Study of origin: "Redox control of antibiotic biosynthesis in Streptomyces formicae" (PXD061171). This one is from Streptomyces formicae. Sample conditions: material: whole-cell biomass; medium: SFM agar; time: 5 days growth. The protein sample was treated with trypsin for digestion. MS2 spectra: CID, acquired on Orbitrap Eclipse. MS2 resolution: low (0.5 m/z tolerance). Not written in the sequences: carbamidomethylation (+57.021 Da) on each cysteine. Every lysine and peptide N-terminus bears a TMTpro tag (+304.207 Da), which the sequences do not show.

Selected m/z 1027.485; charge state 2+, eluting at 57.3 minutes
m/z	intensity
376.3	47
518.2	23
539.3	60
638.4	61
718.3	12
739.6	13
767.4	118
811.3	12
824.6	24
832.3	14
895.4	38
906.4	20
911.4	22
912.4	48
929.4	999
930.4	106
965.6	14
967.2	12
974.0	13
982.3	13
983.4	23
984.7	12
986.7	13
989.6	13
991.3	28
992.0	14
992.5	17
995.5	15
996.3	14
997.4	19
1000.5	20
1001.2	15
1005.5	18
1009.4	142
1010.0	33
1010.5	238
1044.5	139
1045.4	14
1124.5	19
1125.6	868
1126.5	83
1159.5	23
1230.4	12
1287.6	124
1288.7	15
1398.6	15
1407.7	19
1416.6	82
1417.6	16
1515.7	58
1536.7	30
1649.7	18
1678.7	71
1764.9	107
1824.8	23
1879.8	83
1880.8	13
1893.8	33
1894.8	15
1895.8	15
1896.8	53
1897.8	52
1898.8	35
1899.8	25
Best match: AYVEGADDPNAELDDR, 99%
PTMs: only the fixed ones | Chemical formula: C80[13C]7H133N21[15N]2O34 | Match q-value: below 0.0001 | Order not shown by the fragments: P9-N10, L13-D14
Interpreted peaks:
518.2,y4+
718.3,y6+
929.4,y8+
1044.5,y9+
1159.5,y10+
1287.6,y12+
1416.6,y13+
1515.7,y14+
1678.7,y15+
376.3,b1+
539.3,b2+
638.4,b3+
767.4,b4+
824.6,b5+
895.4,b6+
1010.5,b7+
1125.6,b8+
1407.7,b11+
1536.7,b12+
1764.9,b14+
1879.8,b15+
911.4,y8-H2O+
912.4,y8-NH3+
930.4,y8+ iso1
1045.4,y9+ iso1
1126.5,b8+ iso1
1288.7,y12+ iso1
1417.6,y13+ iso1
1880.8,b15+ iso1